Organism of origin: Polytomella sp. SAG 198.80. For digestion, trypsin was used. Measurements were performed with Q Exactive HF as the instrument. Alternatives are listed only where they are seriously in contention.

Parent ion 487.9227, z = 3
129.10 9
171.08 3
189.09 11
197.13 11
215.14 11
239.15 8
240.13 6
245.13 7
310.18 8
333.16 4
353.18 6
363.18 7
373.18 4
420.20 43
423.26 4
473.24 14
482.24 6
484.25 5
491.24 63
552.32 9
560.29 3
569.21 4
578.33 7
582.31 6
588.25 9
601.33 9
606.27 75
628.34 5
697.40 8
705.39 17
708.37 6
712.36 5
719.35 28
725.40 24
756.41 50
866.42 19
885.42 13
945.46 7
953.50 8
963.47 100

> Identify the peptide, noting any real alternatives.
EIQKPFLDAGMGR, 0.99

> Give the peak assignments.
m/z 215.14: a2
m/z 245.13: internal PF
m/z 353.18: b3-H2O
m/z 363.18: y3
m/z 420.20: y4
m/z 473.24: y9-H2O^2+
m/z 482.24: y9^2+
m/z 491.24: y5
m/z 578.33: b5-H2O
m/z 588.25: y6-H2O
m/z 606.27: y6
m/z 719.35: y7
m/z 725.40: b6-H2O
m/z 866.42: y8
m/z 945.46: y9-H2O
m/z 953.50: b8-H2O
m/z 963.47: y9

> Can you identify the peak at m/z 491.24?
Identity of m/z 491.24: y5 - the last 5 residues (AGMGR), charge 1+.